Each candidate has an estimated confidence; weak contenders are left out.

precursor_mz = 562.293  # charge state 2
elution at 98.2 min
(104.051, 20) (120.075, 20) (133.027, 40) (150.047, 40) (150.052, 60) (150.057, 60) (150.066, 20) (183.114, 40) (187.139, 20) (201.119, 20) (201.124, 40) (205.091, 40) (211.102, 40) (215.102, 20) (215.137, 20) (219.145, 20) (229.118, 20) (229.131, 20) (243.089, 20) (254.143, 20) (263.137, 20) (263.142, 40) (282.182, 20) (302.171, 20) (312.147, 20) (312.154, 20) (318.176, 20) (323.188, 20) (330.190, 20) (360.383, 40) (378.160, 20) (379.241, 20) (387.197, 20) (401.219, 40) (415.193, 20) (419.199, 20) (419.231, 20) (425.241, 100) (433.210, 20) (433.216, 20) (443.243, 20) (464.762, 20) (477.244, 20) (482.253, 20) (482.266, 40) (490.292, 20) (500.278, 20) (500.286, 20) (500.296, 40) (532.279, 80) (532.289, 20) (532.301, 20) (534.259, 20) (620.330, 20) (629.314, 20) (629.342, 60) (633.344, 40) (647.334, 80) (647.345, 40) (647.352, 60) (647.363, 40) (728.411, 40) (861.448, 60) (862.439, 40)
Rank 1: EVTLGFVDLM (confidence 99%)
PTMs: none; Formula: C51H82N10O16S; Explained intensity: 32%; Backbone bonds with an ion: 6 of 9; Source protein: Ribulose bisphosphate carboxylase large chain (rbcL, P00877); Residues: 340-349; Organism: Chlamydomonas reinhardtii; Cleavage: one end was not made by the enzyme; Residues the ladder does not order: E1-V2, T3-L4, V7-D8
Ion assignments:
mz,ion
104.051,immonium M
150.057,y(1)
201.124,a(2)
229.118,b(2)
263.142,y(2)
302.171,a(3)
312.154,b(3)-H2O
419.231,int. TLGF
425.241,b(4)-H2O
443.243,b(4)
477.244,y(4)
482.266,b(5)-H2O
500.278,b(5)
629.342,b(6)-H2O
647.345,b(6)
728.411,b(7)-H2O
861.448,b(8)

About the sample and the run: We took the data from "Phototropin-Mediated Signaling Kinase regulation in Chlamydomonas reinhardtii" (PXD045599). Sampled organism(s): Chlamydomonas reinhardtii. Digest: trypsin. Data acquired on TripleTOF 5600.